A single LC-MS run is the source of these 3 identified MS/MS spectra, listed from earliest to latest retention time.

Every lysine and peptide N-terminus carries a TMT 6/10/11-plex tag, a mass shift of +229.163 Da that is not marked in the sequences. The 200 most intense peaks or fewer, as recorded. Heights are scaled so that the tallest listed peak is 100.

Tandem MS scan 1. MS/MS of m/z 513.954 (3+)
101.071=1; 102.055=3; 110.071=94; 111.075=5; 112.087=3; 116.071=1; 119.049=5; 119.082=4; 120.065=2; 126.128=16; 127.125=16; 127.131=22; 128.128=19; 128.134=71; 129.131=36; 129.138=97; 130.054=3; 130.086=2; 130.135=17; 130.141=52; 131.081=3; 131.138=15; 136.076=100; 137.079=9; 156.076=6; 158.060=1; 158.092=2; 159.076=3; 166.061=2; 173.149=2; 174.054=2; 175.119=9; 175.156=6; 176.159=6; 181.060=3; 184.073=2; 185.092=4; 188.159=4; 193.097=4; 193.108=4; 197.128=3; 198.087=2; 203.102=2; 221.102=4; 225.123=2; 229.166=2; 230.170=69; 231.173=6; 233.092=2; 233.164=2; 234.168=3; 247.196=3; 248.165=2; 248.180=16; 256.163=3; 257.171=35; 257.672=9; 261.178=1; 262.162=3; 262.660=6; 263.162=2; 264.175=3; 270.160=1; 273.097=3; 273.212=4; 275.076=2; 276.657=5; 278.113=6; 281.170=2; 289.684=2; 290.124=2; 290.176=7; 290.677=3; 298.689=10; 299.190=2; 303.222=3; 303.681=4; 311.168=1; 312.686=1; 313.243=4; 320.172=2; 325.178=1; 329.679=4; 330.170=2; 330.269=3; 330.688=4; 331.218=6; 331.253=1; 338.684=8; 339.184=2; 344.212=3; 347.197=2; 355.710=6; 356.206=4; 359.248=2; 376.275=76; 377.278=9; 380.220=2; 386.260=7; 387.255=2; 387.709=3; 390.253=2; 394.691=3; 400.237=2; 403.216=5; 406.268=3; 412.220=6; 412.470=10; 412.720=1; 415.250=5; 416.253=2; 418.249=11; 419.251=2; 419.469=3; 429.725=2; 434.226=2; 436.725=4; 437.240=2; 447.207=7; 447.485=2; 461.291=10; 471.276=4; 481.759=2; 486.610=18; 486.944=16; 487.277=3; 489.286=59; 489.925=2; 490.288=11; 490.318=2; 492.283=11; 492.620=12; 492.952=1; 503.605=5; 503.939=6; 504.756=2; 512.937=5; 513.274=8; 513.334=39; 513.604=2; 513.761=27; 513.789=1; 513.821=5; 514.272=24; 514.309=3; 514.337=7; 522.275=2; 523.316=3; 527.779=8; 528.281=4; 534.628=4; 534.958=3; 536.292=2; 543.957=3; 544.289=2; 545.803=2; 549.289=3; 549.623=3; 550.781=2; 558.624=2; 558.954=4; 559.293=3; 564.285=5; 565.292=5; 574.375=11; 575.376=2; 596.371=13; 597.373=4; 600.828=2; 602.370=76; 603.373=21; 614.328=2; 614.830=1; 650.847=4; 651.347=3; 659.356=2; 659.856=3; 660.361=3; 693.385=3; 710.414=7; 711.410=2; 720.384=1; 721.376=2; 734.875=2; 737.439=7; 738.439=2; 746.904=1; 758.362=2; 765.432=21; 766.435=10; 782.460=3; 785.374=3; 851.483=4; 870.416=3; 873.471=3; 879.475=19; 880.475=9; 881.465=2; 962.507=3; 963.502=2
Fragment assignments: 376.275 -> y1 +K; 257.171 -> y2²⁺ +H; 330.688 -> y3²⁺ +M(ox); 387.709 -> y4²⁺ +N; 331.218 -> b1 +T; 418.249 -> b2 +S; 489.286 -> b3 +A; 602.370 -> b4 +L; 765.432 -> b5 +Y; 879.475 -> b6 +N; 359.248 -> y1-NH3; 596.371 -> y3-CH4SO; 298.689 -> y3-CH4SO²⁺; 710.414 -> y4-CH4SO; 355.710 -> y4-CH4SO²⁺; 873.471 -> y5-CH4SO; 400.237 -> b2-H2O; 471.276 -> b3-H2O; 962.507 -> b7-CH4SO; 303.222 -> a1; 390.253 -> a2; 461.291 -> a3; 574.375 -> a4; 737.439 -> a5; 851.483 -> a6; 492.283 -> parent-CH4SO³⁺; 131.081 -> int SA-CO; 159.076 -> int SA; 278.113 -> int YN; 110.071 -> imm H; 136.076 -> imm Y; 230.170 -> intact tag; 126.128 -> reporter ion; 127.125 -> reporter ion; 127.131 -> reporter ion; 128.128 -> reporter ion; 128.134 -> reporter ion; 129.131 -> reporter ion; 129.138 -> reporter ion; 130.135 -> reporter ion; 130.141 -> reporter ion; 131.138 -> reporter ion; 111.075 -> imm H 13C; 137.079 -> imm Y 13C; 231.173 -> intact tag 13C; 257.672 -> y2²⁺ 13C; 299.190 -> y3-CH4SO²⁺ 13C; 377.278 -> y1 13C; 419.251 -> b2 13C; 490.288 -> b3 13C; 492.620 -> parent-CH4SO³⁺ 13C; 492.952 -> parent-CH4SO³⁺ 13C2; 575.376 -> a4 13C; 597.373 -> y3-CH4SO 13C; 603.373 -> b4 13C; 738.439 -> a5 13C; 766.435 -> b5 13C; 880.475 -> b6 13C; 963.502 -> b7-CH4SO 13C
Call: TSALYNM(ox)HK selected as M+1
How sure: 99%
Other candidates: none
Modified residues: oxidation on M7
Molecular formula: C62[13C]8H113N15[15N]2O19S
Backbone bonds with an ion: 8 of 8
Protein: GTP-binding protein, putative (PF3D7_1462300, Q8IKL1)
Neutral mass: 1538.840 Da (M+1 peak)

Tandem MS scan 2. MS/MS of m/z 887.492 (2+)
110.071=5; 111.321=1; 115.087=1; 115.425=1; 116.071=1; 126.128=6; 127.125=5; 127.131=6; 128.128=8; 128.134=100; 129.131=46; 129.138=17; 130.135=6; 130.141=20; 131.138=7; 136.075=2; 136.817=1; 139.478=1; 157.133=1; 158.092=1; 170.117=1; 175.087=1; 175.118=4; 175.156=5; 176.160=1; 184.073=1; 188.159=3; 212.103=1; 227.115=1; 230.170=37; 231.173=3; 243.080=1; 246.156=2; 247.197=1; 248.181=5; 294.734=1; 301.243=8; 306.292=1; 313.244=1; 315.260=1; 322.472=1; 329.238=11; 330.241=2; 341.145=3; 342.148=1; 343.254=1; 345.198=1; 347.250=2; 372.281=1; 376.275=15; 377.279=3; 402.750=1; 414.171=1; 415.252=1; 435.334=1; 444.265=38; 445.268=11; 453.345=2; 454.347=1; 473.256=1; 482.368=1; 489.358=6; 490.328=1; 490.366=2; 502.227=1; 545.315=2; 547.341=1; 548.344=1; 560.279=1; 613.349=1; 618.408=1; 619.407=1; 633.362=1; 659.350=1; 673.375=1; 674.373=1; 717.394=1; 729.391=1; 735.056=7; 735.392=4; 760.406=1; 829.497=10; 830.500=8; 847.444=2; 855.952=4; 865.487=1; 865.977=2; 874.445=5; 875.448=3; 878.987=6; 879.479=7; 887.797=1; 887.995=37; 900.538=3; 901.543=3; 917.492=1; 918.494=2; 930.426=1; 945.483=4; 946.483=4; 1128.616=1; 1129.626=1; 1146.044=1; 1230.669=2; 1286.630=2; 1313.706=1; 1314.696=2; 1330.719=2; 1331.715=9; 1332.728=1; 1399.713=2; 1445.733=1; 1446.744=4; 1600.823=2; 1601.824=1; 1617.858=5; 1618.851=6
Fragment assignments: 376.275 -> y1 +K; 489.358 -> y2 +I; 618.408 -> y3 +E; 829.497 -> y5 +PN; 900.538 -> y6 +A; 1128.616 -> y8 +NN; 1330.719 -> y10 +TT; 1445.733 -> y11 +N(deam); 329.238 -> b1 +V; 444.265 -> b2 +N(deam); 545.315 -> b3 +T; 760.406 -> b5 +TN; 874.445 -> b6 +N; 945.483 -> b7 +A; 1313.706 -> y10-NH3; 301.243 -> a1; 917.492 -> a7; 878.987 -> parent-NH3²⁺; 212.103 -> int PN; 341.145 -> int PNE; 230.170 -> intact tag; 126.128 -> reporter ion; 127.125 -> reporter ion; 127.131 -> reporter ion; 128.128 -> reporter ion; 128.134 -> reporter ion; 129.131 -> reporter ion; 129.138 -> reporter ion; 130.135 -> reporter ion; 130.141 -> reporter ion; 131.138 -> reporter ion; 231.173 -> intact tag 13C; 330.241 -> b1 13C; 342.148 -> int PNE 13C; 377.279 -> y1 13C; 445.268 -> b2 13C; 490.366 -> y2 13C; 619.407 -> y3 13C; 830.500 -> y5 13C; 875.448 -> b6 13C; 946.483 -> b7 13C; 1129.626 -> y8 13C
Call: VN(deam)TTNNAPNEIK
How sure: 99%
Other candidates: none
Modified residues: deamidation on N2
Molecular formula: C70[13C]8H130N18[15N]2O26
Backbone bonds with an ion: 10 of 11
Protein: EMP1-trafficking protein (PF3D7_0730900, Q8IBF2)
Neutral mass: 1772.969 Da

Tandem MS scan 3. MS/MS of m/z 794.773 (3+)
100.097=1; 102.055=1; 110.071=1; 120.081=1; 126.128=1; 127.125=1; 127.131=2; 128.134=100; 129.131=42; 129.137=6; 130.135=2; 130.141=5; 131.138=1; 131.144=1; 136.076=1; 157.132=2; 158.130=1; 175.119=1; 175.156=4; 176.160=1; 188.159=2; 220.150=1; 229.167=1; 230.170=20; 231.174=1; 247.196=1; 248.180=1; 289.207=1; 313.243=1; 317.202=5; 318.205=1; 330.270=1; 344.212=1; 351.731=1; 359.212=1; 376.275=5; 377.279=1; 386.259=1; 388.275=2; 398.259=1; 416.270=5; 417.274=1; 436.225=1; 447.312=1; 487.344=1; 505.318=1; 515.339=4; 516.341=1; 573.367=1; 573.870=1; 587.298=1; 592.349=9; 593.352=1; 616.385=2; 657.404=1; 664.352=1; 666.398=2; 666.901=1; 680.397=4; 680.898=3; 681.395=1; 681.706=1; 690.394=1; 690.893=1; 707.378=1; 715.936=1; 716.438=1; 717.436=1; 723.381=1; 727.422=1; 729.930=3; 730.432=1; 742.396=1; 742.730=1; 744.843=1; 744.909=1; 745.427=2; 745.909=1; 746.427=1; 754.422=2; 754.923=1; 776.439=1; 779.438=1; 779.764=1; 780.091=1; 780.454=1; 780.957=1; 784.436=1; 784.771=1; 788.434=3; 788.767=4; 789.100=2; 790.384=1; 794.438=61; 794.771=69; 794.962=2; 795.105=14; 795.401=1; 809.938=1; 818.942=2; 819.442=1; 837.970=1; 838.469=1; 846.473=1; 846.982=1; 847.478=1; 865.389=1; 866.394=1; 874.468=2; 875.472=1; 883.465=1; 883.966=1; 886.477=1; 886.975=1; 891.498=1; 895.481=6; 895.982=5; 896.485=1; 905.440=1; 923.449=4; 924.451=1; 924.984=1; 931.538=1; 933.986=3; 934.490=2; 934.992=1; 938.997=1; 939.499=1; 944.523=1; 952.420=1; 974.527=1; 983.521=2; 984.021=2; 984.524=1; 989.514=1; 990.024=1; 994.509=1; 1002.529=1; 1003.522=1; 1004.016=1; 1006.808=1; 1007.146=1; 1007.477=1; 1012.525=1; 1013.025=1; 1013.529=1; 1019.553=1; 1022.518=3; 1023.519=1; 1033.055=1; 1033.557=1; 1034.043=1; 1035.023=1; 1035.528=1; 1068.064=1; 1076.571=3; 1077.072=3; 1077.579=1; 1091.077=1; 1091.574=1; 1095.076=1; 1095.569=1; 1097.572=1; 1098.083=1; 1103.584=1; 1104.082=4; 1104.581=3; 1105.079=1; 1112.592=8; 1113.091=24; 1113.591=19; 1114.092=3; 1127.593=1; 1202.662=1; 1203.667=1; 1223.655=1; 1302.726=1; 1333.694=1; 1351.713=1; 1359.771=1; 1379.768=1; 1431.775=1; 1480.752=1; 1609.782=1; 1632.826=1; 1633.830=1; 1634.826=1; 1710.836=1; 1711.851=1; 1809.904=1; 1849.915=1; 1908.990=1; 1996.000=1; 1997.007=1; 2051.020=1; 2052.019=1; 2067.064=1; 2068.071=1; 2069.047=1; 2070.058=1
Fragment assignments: 376.275 -> y1 +K; 505.318 -> y2 +E; 592.349 -> y3 +S; 707.378 -> y4 +D; 923.449 -> y6 +ES; 1022.518 -> y7 +V; 1379.768 -> y8 +K; 690.394 -> y8²⁺; 754.422 -> y9²⁺ +Q; 818.942 -> y10²⁺ +E; 883.465 -> y11²⁺ +E; 933.986 -> y12²⁺ +T; 983.521 -> y13²⁺ +V; 1033.055 -> y14²⁺ +V; 317.202 -> b1 +S; 416.270 -> b2 +V; 515.339 -> b3 +V; 616.385 -> b4 +T; 745.427 -> b5 +E; 874.468 -> b6 +E; 1002.529 -> b7 +Q; 680.397 -> b8²⁺ +K; 729.930 -> b9²⁺ +V; 837.970 -> b11²⁺ +ES; 895.481 -> b12²⁺ +D; 938.997 -> b13²⁺ +S; 905.440 -> y6-H2O; 745.909 -> y9-NH3²⁺; 809.938 -> y10-H2O²⁺; 924.984 -> y12-H2O²⁺; 398.259 -> b2-H2O; 727.422 -> b5-H2O; 886.477 -> b12-H2O²⁺; 994.509 -> b14-H2O²⁺; 289.207 -> a1; 388.275 -> a2; 487.344 -> a3; 717.436 -> a5; 846.473 -> a6; 974.527 -> a7; 788.434 -> parent-H2O³⁺; 794.438 -> parent³⁺; 102.055 -> imm E; 230.170 -> intact tag; 126.128 -> reporter ion; 127.125 -> reporter ion; 127.131 -> reporter ion; 128.134 -> reporter ion; 129.131 -> reporter ion; 129.137 -> reporter ion; 130.135 -> reporter ion; 130.141 -> reporter ion; 131.138 -> reporter ion; 131.144 -> reporter ion; 231.174 -> intact tag 13C; 318.205 -> b1 13C; 377.279 -> y1 13C; 417.274 -> b2 13C; 516.341 -> b3 13C; 593.352 -> y3 13C; 680.898 -> b8²⁺ 13C; 681.395 -> b8²⁺ 13C2; 690.893 -> y8²⁺ 13C; 730.432 -> b9²⁺ 13C; 746.427 -> b5 13C; 754.923 -> y9²⁺ 13C; 788.767 -> parent-H2O³⁺ 13C; 789.100 -> parent-H2O³⁺ 13C2; 794.771 -> parent³⁺ 13C; 795.105 -> parent³⁺ 13C2; 819.442 -> y10²⁺ 13C; 838.469 -> b11²⁺ 13C; 847.478 -> a6 13C; 875.472 -> b6 13C; 883.966 -> y11²⁺ 13C; 886.975 -> b12-H2O²⁺ 13C; 895.982 -> b12²⁺ 13C; 896.485 -> b12²⁺ 13C2; 924.451 -> y6 13C; 934.490 -> y12²⁺ 13C; 934.992 -> y12²⁺ 13C2; 939.499 -> b13²⁺ 13C; 984.021 -> y13²⁺ 13C; 984.524 -> y13²⁺ 13C2; 1023.519 -> y7 13C; 1033.557 -> y14²⁺ 13C
Call: SVVTEEQKVESDSEK selected as M+1
How sure: 99%
Other candidates: none
Modified residues: only the fixed ones
Molecular formula: C93[13C]12H176N21[15N]3O37
Backbone bonds with an ion: 13 of 14
Protein: Glycophorin-binding protein 130 (GBP130, Q8I6U8)
Neutral mass: 2381.297 Da (M+1 peak)

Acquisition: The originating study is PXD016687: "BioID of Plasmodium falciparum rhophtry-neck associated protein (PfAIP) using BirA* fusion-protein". Organism: Plasmodium falciparum. Conditions of this sample: material: schizont-infected erythrocytes; genotype: PfAIP-2xFKBP-GFP with mCherry-FRB-BirA* ligase; extract: streptavidin enrichment of biotinylated proteins; method: TMT labelling, nanoLC-MS/MS Q Exactive Plus, positive DDA; mixed samples: rapalog-treated and untreated. Protease: trypsin.